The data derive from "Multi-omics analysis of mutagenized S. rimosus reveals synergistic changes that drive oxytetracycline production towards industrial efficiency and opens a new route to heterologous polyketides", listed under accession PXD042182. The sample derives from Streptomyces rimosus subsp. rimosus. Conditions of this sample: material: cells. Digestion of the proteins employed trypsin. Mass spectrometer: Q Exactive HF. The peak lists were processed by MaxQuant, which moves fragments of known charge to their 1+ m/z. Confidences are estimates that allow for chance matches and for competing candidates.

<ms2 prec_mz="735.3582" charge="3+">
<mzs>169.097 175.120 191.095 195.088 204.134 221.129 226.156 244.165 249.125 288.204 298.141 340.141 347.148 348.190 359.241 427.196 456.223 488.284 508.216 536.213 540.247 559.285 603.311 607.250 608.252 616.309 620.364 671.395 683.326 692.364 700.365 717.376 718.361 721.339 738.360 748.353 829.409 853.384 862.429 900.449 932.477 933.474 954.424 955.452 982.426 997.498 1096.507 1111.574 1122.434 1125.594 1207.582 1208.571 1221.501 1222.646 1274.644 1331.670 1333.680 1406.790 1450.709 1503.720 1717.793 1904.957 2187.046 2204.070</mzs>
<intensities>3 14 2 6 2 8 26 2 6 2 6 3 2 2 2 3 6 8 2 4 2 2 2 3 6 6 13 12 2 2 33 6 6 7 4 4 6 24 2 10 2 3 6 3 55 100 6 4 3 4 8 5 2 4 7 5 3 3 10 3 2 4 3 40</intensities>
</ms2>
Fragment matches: 175.12 is y1 | 288.20 is y2 | 359.24 is y3 | 488.28 is y4 | 603.31 is y5 | 700.37 is y6 | 829.41 is y7 | 900.45 is y8 | 997.50 is y9 | 1125.59 is y10 | 1222.65 is y11 | 1904.96 is y17 | 456.22 is b4 | 738.36 is b7 | 853.38 is b8 | 427.20 is b8²⁺ | 982.43 is b9 | 540.25 is b10²⁺ | 1207.58 is b11 | 1333.68 is y12-H2O | 2204.07 is p | 169.10 is internal PA | 226.16 is internal PK | 298.14 is internal PAE
Sequences that fit:
* SPDRPGQDEPKPAEPDEALR, near certain, 99%
Mods: none
Elemental formula: C92H146N28O35
Calculated mass: 2203.0505 Da
Precursor error: +1.0 ppm
Bonds covered: 15 of 19
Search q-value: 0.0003
Protein: Methylated-DNA--protein-cysteine methyltransferase (ogt2, A0ABY3ZAY3)
Taxon: Streptomyces rimosus
Measured neutral mass: 2203.053 Da